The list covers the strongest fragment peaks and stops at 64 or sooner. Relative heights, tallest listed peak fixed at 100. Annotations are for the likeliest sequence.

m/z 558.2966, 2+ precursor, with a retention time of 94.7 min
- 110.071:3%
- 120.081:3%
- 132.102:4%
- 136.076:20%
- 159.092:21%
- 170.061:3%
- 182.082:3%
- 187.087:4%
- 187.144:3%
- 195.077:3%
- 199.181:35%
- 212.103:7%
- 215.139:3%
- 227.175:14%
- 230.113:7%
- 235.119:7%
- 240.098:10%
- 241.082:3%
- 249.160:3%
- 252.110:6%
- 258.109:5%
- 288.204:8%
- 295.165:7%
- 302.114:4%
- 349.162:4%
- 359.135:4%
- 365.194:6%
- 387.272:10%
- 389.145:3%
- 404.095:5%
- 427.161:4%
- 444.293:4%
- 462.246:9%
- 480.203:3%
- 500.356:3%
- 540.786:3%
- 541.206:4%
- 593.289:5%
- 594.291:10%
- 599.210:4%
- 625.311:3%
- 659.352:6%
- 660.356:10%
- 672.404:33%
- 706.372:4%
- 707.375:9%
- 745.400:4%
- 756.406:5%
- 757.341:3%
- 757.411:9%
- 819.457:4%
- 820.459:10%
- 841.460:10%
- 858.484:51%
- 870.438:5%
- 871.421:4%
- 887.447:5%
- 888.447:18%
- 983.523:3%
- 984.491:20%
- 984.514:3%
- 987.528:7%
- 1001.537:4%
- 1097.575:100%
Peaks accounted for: 132.102: y1, 159.092: imm(W), 230.113: a2, 240.098: b2-H2O, 241.082: b2-NH3, 258.109: b2, 288.204: y2, 359.135: internal WDG, 387.272: y3, 427.161: b3-NH3, 500.356: y4, 541.206: b4-H2O, 599.210: b5-NH3, 672.404: y6, 841.460: y7-NH3, 858.484: y7, 984.491: b8, 987.528: y8
Ranked matches:
#1 QEWDGLVRI (prob. 99%)
Chemical formula: C50H78N14O15 | Monoisotopic mass: 1114.5771 Da | Explained intensity: 35% | Cleavages seen: 7 of 8 | Protein's organism: Homo sapiens | Observed mass: 1114.579 Da | Order taken from the database: D4-G5

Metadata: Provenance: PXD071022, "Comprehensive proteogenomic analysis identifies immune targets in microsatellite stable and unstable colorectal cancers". Source organism: Homo sapiens. Sample conditions: material: primary tumor tissue (large intestine); clinical group: mucinous adenocarcinoma; extract: HLA class I peptides (W6/32 immunoprecipitation). The peptides were measured without protease digestion. The experiment used Orbitrap Ascend as its mass spectrometer.